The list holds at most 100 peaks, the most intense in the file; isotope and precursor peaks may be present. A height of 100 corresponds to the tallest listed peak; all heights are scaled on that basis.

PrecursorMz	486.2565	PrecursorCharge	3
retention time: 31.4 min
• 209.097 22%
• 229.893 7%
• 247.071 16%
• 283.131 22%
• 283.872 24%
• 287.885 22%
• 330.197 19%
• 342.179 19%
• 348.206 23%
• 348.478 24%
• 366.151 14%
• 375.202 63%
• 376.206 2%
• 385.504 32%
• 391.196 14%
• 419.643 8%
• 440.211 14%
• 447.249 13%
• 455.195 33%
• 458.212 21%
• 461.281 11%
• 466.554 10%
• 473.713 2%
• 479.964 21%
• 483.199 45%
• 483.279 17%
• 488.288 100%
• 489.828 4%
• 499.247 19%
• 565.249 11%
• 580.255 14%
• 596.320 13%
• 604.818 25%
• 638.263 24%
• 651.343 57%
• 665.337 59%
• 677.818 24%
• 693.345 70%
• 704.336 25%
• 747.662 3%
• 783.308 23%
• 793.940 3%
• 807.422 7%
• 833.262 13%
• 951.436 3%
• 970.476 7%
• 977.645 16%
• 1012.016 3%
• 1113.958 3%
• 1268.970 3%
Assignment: NYLKTEGYPIMK
Confidence: 90%
Also possible: nothing close
Mods: none
Molecular formula: C67H105N15O19S
Calculated mass: 1455.7432 Da
Explained intensity: 22%
Bonds covered: 4 of 11
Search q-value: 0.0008
From protein: Alpha-L-fucosidase (BKM63_05025, A0A1J7BY64)
Neutral mass: 1455.748 Da
Matched peaks:
| m/z | ion |
|---|---|
| 488.288 | y(4) |
| 375.202 | b(6)++ |
| 651.343 | y(5) |
| 391.196 | b(3) |

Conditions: The sample was obtained from Flavobacterium johnsoniae. Digested with trypsin. Spectrometer: timsTOF Pro.